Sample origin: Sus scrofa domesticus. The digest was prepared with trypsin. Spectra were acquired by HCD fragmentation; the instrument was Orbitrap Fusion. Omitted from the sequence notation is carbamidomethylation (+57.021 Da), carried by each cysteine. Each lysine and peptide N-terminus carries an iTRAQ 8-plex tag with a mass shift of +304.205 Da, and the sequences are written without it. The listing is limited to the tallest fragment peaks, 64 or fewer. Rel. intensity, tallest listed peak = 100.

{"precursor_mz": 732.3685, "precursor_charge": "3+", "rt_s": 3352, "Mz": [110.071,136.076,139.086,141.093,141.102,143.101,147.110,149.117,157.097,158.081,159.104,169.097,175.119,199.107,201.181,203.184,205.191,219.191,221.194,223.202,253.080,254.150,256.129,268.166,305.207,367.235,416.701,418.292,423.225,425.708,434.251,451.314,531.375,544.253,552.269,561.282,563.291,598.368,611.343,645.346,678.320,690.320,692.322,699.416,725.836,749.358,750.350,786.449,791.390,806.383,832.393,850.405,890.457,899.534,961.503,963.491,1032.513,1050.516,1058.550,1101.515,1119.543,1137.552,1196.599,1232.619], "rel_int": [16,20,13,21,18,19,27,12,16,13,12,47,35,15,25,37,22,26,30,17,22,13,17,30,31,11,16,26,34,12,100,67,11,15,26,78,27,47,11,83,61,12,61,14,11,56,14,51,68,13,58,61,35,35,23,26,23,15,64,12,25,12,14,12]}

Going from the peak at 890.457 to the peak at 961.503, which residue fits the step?
For a gap of 71.046, the match is alanine (A), with residue mass 71.037.

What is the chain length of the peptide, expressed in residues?
18 residues in total.

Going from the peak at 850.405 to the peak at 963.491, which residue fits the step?
The match is leucine or isoleucine (L/I): gap 113.086, residue mass 113.084.

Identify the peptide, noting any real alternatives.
{"EEDATLSSPAVVMPTMGR": "99%"}

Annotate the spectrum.
175.119 y1, 561.282 y5, 692.322 y6, 791.390 y7, 890.457 y8, 961.503 y9, 1058.550 y10, 1232.619 y12, 434.251 b1, 563.291 b2, 678.320 b3, 749.358 b4, 850.405 b5, 963.491 b6, 1050.516 b7, 1137.552 b8, 544.253 y5-NH3, 832.393 b5-H2O, 1032.513 b7-H2O, 1119.543 b8-H2O, 141.102 PA-CO internal, 169.097 PA internal, 199.107 PT internal, 256.129 SPA internal, 268.166 PAV internal, 367.235 PAVV internal

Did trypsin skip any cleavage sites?
No.